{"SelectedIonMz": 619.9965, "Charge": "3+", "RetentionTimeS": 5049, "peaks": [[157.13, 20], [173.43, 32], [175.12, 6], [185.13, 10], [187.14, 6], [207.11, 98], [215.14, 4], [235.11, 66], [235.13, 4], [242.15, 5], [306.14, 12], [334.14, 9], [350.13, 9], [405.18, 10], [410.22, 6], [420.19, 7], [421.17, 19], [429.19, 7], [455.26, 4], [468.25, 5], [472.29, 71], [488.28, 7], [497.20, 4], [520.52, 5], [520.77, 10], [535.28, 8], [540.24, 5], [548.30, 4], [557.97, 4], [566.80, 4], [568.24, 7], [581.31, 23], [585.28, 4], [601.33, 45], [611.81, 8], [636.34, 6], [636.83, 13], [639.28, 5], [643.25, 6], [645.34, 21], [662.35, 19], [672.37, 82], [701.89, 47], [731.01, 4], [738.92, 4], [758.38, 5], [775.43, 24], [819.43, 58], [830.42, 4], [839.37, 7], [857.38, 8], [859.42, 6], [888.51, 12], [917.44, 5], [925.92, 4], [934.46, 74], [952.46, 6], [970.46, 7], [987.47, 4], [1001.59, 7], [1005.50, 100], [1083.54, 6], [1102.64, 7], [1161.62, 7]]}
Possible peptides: {"DAHAM[+15.9949]TITLLLNSEGKK": "90%"}
Mods: oxidation on M5 | Elemental formula: C79H136N22O27S | Calculated monoisotopic mass: 1856.9666 Da | Intensity explained: 12% | Residues the ladder does not order: D1-A2, H3-T6, S13-K17
Matched peaks: 548.30 (y(5)) | 662.35 (y(6)) | 775.43 (y(7)) | 888.51 (y(8)) | 1001.59 (y(9)) | 1102.64 (y(10)) | 557.97 (y(15)(3+)) | 643.25 (b(6)) | 857.38 (b(8)) | 429.19 (b(8)(2+)) | 970.46 (b(9)) | 1083.54 (b(10)) | 839.37 (b(8)-H2O) | 420.19 (b(8)-H2O(2+)) | 952.46 (b(9)-H2O)

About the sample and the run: Recorded for this sample: material: cell lysate; treatment: vehicle (DMSO); time: 4 h. Proteins were digested with trypsin. MS instrument: Orbitrap Fusion.